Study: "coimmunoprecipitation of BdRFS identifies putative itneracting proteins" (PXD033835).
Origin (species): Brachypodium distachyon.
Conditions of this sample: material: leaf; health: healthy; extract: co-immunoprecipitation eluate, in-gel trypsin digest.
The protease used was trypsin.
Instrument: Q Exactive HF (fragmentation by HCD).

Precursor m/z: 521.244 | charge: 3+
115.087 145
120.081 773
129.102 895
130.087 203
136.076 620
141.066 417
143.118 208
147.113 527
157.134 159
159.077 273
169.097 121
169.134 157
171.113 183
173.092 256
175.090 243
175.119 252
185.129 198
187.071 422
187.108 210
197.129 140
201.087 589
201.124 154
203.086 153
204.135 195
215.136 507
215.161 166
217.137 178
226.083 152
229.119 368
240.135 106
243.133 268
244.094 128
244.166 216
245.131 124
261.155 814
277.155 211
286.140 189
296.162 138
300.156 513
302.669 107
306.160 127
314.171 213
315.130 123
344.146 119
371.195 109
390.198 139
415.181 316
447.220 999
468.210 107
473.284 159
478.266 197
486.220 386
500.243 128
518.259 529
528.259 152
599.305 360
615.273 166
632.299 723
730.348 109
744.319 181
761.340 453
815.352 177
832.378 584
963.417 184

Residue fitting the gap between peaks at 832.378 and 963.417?
gap=131.039; residue=methionine (M); residue mass=131.040

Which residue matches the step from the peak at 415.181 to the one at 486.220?
The match is alanine (A): gap 71.039, residue mass 71.037.

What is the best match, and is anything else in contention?
ADVEALMAENAGEGGK
Estimated probability: 0.99

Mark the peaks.
* 147.11 = y1 +K
* 204.14 = y2 +G
* 261.16 = y3 +G
* 390.20 = y4 +E
* 447.22 = y5 +G
* 518.26 = y6 +A
* 632.30 = y7 +N
* 761.34 = y8 +E
* 832.38 = y9 +A
* 963.42 = y10 +M
* 187.07 = b2 +AD
* 286.14 = b3 +V
* 415.18 = b4 +E
* 486.22 = b5 +A
* 599.31 = b6 +L
* 730.35 = b7 +M
* 129.10 = y1-H2O
* 130.09 = y1-NH3
* 187.11 = y2-NH3
* 500.24 = y6-H2O
* 615.27 = y7-NH3
* 744.32 = y8-NH3
* 815.35 = y9-NH3
* 468.21 = b5-H2O
* 159.08 = a2
* 157.13 = internal-AL-CO
* 173.09 = internal-EA-CO
* 175.09 = internal-MA-CO
* 185.13 = internal-AL
* 201.09 = internal-EA
* 201.12 = internal-VE-CO
* 203.09 = internal-MA
* 217.14 = internal-LM-CO
* 226.08 = internal-EN-H2O
* 229.12 = internal-VE
* 244.09 = internal-EN
* 245.13 = internal-LM
* 296.16 = internal-EAL-H2O
* 300.16 = internal-VEA
* 314.17 = internal-EAL
* 315.13 = internal-AEN
* 344.15 = internal-DVE

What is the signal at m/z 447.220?
The peak at m/z 447.220 is the ion y5, which here means the last 5 residues (GEGGK), charge 1+.

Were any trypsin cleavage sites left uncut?
No missed cleavages.

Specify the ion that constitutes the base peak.
That's y5 at m/z 447.220, in other words the last 5 residues (GEGGK), charge 1+.

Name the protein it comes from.
Thioredoxin domain-containing protein (LOC100830706, I1GUK1), residues 201 to 216.